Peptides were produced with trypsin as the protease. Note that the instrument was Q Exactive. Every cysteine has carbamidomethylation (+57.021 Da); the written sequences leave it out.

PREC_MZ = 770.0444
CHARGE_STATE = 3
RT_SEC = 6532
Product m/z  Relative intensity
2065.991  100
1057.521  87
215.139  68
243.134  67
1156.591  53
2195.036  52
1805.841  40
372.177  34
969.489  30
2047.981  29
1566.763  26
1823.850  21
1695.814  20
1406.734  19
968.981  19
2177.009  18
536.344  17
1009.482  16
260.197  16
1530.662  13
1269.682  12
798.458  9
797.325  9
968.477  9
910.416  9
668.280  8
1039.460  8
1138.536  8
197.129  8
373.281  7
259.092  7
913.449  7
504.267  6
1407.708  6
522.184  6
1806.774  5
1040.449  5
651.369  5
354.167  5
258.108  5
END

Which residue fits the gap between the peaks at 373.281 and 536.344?
Taking the difference yields 163.063, in agreement with tyrosine (Y), residue mass 163.063.

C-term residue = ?
Lysine (K)

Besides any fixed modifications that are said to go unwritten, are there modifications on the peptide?
No modification to report.

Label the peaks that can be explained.
260.197 y2; 373.281 y3; 536.344 y4; 651.369 y5; 1057.521 y9; 1156.591 y10; 1269.682 y11; 1406.734 y12; 1566.763 y13; 1695.814 y14; 1823.850 y15; 968.981 y16++; 2065.991 y17; 2195.036 y18; 243.134 b2; 372.177 b3; 1039.460 b8; 1805.841 y15-H2O; 2047.981 y17-H2O; 2177.009 y18-H2O; 354.167 b3-H2O; 215.139 a2; 258.108 int QE; 259.092 int EE; 969.489 y16++ iso1

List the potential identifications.
LEEIQECHLVSGDFDYLLK
ID confidence: 99%

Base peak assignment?
mz=2065.991; ion=y17; description=the last 17 residues (EIQECHLVSGDFDYLLK), charge 1+

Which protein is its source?
Leucine-responsive regulatory protein (lrp, P0A2S0, Salmonella typhimurium), residues 100 to 118; it is shared, with other genes numbering 3.

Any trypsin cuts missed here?
None.